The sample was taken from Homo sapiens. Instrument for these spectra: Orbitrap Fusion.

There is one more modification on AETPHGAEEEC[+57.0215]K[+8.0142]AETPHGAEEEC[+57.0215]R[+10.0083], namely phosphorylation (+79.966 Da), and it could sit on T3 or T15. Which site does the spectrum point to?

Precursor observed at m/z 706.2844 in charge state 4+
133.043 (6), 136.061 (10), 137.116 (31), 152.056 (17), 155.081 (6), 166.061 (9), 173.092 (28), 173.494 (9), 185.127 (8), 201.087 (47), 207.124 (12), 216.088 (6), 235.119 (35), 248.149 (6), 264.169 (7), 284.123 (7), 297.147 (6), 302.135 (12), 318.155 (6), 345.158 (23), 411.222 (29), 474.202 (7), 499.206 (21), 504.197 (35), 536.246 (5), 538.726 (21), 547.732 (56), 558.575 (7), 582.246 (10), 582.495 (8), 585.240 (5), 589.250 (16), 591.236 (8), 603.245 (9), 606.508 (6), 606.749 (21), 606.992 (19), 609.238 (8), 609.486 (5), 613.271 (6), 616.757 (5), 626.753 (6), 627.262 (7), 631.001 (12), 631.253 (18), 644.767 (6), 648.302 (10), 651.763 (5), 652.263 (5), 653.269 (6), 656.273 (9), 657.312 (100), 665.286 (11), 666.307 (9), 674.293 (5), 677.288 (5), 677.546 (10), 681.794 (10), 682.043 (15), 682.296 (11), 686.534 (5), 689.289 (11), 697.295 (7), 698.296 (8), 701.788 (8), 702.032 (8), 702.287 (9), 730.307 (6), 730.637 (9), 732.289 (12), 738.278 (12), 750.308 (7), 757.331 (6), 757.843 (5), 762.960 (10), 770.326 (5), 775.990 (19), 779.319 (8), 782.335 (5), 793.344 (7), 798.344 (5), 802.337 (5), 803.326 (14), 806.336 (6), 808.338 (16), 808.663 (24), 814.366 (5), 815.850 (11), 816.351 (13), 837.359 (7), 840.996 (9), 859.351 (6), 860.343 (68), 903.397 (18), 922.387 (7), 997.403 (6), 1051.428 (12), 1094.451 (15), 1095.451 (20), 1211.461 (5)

site: T15 | peptide: AETPHGAEEEC[+57.0215]K[+8.0142]AET[+79.9663]PHGAEEEC[+57.0215]R[+10.0083]. Judged by y12^2 at 738.278, y20^3 at 808.663 and b10 at 1051.428, the fit is to T15 and not to T3.

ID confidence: firm
Matched peaks: immonium C(cam) 133.043 | a2 173.092 | y1 185.127 | b2 201.087 | internal PH-28 207.124 | internal PH 235.119 | b3-18 284.123 | internal C[+57.0215]K[+8.0142] 297.147 | b3 302.135 | y2 345.158 | y3 474.202 | y8^2 499.206 | b5 536.246 | y9-18^2 538.726 | y9^2 547.732 | y4-18 585.240 | y10-98^2 589.250 | y14^3 591.236 | y4 603.245 | b16^3 609.238 | y21^4 631.001 | y21^4+i 631.253 | y22^4 656.273 | b12-18^2 665.286 | b12^2 674.293 | prec-98^4 681.794 | prec-98^4+i 682.043 | prec-98^4+2i 682.296 | y12-98^2 689.289 | prec-18^4 701.788 | prec-17^4 702.032 | prec-17^4+i 702.287 | y5 732.289 | y12^2 738.278 | y13-98^2 757.331 | y13-98^2+i 757.843 | y19^3 762.960 | b8 793.344 | y6 803.326 | y13^2 806.336 | y20^3 808.663 | b15-98^2 815.850 | b15-98^2+i 816.351 | y14-98^2 837.359 | y21^3 840.996 | y7 860.343 | b9 922.387 | y8 997.403 | b10 1051.428 | y9 1094.451 | y9+i 1095.451 | b11 1211.461